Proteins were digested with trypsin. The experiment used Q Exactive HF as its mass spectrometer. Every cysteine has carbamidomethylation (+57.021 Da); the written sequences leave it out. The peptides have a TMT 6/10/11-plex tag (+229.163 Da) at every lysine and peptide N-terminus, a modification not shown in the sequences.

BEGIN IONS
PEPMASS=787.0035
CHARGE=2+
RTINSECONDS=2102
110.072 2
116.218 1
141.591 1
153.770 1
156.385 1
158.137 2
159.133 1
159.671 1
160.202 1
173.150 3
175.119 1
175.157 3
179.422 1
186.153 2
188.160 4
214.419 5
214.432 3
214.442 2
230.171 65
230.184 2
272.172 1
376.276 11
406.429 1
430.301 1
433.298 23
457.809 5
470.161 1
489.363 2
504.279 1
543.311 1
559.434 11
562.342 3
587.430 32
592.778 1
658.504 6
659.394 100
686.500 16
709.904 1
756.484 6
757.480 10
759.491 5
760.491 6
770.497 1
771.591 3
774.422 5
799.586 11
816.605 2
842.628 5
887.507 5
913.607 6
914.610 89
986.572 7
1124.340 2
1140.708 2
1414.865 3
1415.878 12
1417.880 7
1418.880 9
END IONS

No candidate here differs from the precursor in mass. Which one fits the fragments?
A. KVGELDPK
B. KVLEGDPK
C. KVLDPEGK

The answer is C. Number of matched b and y ions: 5 for A, 7 for B and 13 for C.

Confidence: high
Annotated peaks:
tag ion 230.171
y1 376.276
y2 433.298
b4^2+ 457.809
a1 559.434
y3 562.342
b1 587.430
a2 658.504
y4 659.394
b2 686.500
a3 771.591
y5 774.422
b3 799.586
y6 887.507
b4 914.610
y7 986.572
b6 1140.708